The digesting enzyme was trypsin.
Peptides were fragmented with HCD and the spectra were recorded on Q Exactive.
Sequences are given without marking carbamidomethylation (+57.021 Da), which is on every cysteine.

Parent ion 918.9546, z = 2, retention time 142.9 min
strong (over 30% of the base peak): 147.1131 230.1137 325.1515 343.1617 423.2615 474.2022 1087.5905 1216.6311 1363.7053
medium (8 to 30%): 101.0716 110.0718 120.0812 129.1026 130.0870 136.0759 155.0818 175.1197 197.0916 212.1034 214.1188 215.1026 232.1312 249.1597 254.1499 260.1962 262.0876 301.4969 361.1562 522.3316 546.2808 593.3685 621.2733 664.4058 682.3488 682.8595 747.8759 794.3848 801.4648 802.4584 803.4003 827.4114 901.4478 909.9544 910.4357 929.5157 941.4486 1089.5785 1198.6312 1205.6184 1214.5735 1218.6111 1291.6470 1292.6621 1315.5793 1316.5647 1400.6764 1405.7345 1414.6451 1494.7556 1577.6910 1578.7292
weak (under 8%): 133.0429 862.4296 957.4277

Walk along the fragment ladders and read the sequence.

Given a precursor m/z of 918.9546 and a charge of 2+, the neutral mass equals 1835.895 Da.

We read the y series from the C-terminus, starting from water plus a proton (19.018):
y1 147.1131: +128.0953 = K
y2 260.1962: +113.0831 = L/I
y3 423.2615: +163.0653 = Y
y4 522.3316: +99.0701 = V
y5 593.3685: +71.0369 = A
y6 664.4058: +71.0373 = A
y7 801.4648: +137.0590 = H
y8 929.5157: +128.0509 = Q
y10 1087.5905: +158.0748 = a gap that may be A + S, or G + T (this step gives no order)
y11 1216.6311: +129.0406 = E
y12 1363.7053: +147.0742 = F
y13 1494.7556: +131.0503 = M
Spacing between the final y ion and MH+: 342.15 = a gap, left open

b ladder, starting at 1.007 for a proton, read from the N-terminus:
b2 215.1026: +214.0953 = a gap that may be D + V (this step gives no order)
b3 343.1617: +128.0591 = Q
b4 474.2022: +131.0405 = M
b5 621.2733: +147.0711 = F
b 1315.5793: +694.3060 = a gap, left open
b 1414.6451: +99.0658 = V
b 1577.6910: +163.0459 = Y
What is left from the last b ion to MH+ less water: 241.20 = a gap, left open

These singly charged ions give only part of the sequence: (214.0953 Da)QMFE(158.0748 Da)QHAAVYLK. Mass does not tell L from I, so L stands for either.

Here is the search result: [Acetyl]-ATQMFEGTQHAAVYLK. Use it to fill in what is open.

214.0953 Da is [Acetyl]-AT, whose residues add up to 214.095.
158.0748 Da is GT, whose residues add up to 158.069.
The whole peptide comes to 1835.888 Da, against 1835.895 measured.

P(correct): 0.99
Fragment annotation: imm Q (101.0716), imm H (110.0718), imm F (120.0812), y1-H2O (129.1026), y1-NH3 (130.0870), imm Y (136.0759), y1 (147.1131), b2-H2O (197.0916), internal-TQ-H2O (212.1034), b2 (215.1026), internal-TQ (230.1137), y2 (260.1962), b3-H2O (325.1515), b3 (343.1617), internal-TQM (361.1562), y3 (423.2615), b4 (474.2022), y4 (522.3316), y5 (593.3685), b5 (621.2733), y6 (664.4058), y12++ (682.3488), y13++ (747.8759), y7 (801.4648), y14-NH3++ (803.4003), y15++ (862.4296), prec-H2O++ (909.9544), prec-NH3++ (910.4357), y8 (929.5157), y10 (1087.5905), y11-H2O (1198.6312), y11 (1216.6311), b12 (1315.5793), y12 (1363.7053), b13 (1414.6451), y13 (1494.7556), b14 (1577.6910)